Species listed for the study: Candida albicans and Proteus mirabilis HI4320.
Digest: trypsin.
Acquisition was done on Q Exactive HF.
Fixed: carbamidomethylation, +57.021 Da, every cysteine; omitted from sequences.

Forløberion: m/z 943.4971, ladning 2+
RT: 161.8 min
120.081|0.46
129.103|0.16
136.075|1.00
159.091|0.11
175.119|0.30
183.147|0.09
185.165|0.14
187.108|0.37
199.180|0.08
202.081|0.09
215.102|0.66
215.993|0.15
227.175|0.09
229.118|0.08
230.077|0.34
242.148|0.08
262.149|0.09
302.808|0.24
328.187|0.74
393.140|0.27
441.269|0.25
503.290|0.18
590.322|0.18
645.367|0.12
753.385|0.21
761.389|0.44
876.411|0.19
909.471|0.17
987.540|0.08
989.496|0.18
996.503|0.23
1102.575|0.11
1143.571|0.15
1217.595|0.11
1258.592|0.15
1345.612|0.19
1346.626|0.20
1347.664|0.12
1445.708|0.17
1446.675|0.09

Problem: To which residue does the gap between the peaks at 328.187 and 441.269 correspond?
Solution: With a residue mass of 113.084, leucine or isoleucine (L/I) matches the gap of 113.082.

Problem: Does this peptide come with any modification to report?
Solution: No, nothing to report.

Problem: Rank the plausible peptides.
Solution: DVLIVEDIIDSGNTLNR (99%)

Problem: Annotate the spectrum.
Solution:
- 175.119: y1
- 503.290: y4
- 761.389: y7
- 876.411: y8
- 989.496: y9
- 1102.575: y10
- 1217.595: y11
- 1445.708: y13
- 215.102: b2
- 328.187: b3
- 441.269: b4
- 187.108: a2
- 199.180: internal-LI-CO
- 227.175: internal-LI
- 229.118: internal-VE

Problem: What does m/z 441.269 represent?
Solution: The peak at m/z 441.269 is assigned to b4, which represents the first 4 residues (DVLI), charge 1+.